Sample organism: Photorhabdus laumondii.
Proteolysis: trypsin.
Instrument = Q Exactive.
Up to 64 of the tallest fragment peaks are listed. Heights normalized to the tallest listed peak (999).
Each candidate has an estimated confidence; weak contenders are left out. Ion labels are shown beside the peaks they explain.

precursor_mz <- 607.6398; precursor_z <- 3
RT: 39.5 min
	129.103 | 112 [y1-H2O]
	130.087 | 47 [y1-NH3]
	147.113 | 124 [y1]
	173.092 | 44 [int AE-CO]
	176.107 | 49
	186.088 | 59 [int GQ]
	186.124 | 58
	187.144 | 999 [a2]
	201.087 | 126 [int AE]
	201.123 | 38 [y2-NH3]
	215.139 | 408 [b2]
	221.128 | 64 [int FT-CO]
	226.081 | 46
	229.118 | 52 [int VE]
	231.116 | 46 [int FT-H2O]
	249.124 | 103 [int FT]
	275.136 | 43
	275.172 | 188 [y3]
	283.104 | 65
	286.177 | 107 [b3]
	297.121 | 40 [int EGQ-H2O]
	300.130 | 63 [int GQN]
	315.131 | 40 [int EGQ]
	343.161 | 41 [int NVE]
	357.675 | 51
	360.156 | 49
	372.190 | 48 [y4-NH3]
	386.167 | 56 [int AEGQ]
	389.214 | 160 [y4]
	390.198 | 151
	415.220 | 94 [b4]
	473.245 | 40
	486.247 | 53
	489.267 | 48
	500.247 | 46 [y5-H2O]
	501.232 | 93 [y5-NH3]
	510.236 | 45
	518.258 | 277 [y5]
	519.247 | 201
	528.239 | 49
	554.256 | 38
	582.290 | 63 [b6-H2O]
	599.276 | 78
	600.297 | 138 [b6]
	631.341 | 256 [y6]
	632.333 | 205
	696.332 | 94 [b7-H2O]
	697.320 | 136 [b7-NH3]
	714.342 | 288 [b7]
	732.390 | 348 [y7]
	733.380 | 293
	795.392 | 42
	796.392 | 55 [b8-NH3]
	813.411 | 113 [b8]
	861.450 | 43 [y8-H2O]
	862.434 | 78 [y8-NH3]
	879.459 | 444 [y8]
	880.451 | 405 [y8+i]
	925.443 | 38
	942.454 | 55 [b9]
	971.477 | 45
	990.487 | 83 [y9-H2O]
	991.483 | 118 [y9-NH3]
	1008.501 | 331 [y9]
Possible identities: {"TLAEGQNVEFTIENGAK": "99%"}
Mods: none
Chemical formula: C78H125N21O29
Calculated mass: 1819.8952 Da
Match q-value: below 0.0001
Source protein: Transcription antiterminator/RNA stability regulator CspE (cspE, A0A6L9JUJ7)
Protein's organism: Photorhabdus laumondii
Stretches of unproven order: T1-L2, G5-Q6, G15-A16